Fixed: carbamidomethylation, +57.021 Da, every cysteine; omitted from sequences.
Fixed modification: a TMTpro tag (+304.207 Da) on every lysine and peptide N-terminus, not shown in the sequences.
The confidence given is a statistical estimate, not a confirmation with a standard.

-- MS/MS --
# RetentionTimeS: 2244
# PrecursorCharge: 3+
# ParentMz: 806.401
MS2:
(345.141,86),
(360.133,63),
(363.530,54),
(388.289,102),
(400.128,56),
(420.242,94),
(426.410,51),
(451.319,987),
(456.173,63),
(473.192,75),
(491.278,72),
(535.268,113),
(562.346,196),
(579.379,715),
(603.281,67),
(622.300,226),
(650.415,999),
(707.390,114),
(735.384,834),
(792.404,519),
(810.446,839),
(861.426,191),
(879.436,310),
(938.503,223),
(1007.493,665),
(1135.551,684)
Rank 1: DDSLGSQQTNEQCAQK
Probability: 0.99
Modified residues: only the fixed ones | Formula: C85[13C]14H163N25[15N]4O38S | Share of listed intensity explained: 94% | Cleavages seen: 13 of 15 | Source protein: Nuclear autoantigen Sp-100 (SP100, P23497) | Organism: Homo sapiens | Observed mass: 2416.181 Da | Residues the ladder does not order: T9-E11
Fragment annotation: y1 (451.32) | y2 (579.38) | y3 (650.42) | y4 (810.45) | y5 (938.50) | b1 (420.24) | b2 (535.27) | b3 (622.30) | b4 (735.38) | b5 (792.40) | b6 (879.44) | b7 (1007.49) | b8 (1135.55) | y2-17 (562.35) | b6-18 (861.43) | a4 (707.39) | internal TNE (345.14) | internal QCA (360.13)

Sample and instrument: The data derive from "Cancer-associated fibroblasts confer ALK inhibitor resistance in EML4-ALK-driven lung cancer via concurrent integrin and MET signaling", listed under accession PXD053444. Taxon: Homo sapiens. Recorded for this sample: run type: fraction series; extract: whole proteome (no phospho-enrichment); tmt channels: vehicle (DMSO) or ALK inhibitor (AL1), monoculture or coculture with fibroblasts, 4 replicates each; fraction: 05. Proteolysis: trypsin. What were the spectra measured on? Q Exactive.